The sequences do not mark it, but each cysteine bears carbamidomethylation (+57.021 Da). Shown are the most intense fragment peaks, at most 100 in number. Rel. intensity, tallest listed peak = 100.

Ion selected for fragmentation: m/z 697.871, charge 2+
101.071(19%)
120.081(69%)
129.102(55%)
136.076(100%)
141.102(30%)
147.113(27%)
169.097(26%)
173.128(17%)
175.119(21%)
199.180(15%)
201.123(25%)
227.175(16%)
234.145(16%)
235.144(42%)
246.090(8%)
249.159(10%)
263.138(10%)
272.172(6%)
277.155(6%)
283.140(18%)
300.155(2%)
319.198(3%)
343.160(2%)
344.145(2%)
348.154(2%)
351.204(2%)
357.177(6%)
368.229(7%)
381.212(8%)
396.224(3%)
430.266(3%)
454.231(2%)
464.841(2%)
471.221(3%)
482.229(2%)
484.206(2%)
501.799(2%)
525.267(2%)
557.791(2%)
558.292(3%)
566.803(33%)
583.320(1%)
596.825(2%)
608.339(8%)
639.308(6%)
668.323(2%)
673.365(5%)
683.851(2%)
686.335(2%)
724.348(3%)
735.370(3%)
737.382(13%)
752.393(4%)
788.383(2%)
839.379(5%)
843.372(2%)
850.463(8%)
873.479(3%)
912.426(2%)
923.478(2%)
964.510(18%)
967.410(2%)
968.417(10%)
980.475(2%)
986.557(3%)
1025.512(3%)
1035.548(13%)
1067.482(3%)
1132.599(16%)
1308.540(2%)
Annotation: 147.11: y1, 234.15: y2, 381.21: y3, 608.34: y5, 737.38: y6, 850.46: y7, 964.51: y8, 1035.55: y9, 1132.60: y10, 566.80: y10^2, 263.14: b2, 129.10: y1-18, 558.29: y10-17^2, 235.14: a2, 141.10: internal PA-28, 169.10: internal PA, 283.14: internal PAN, 357.18: internal NIE, 396.22: internal PANI, 471.22: internal NIEN, 525.27: internal PANIE, 639.31: internal PANIEN, 120.08: immonium F, 136.08: immonium Y
First choice: YVPANIENIFSK 0.99
Mods: none | Chemical formula: C65H99N15O19 | Intensity explained: 69% | Neutral mass: 1393.727 Da

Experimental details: enzyme=trypsin. Mass spectrometer used: Q Exactive HF.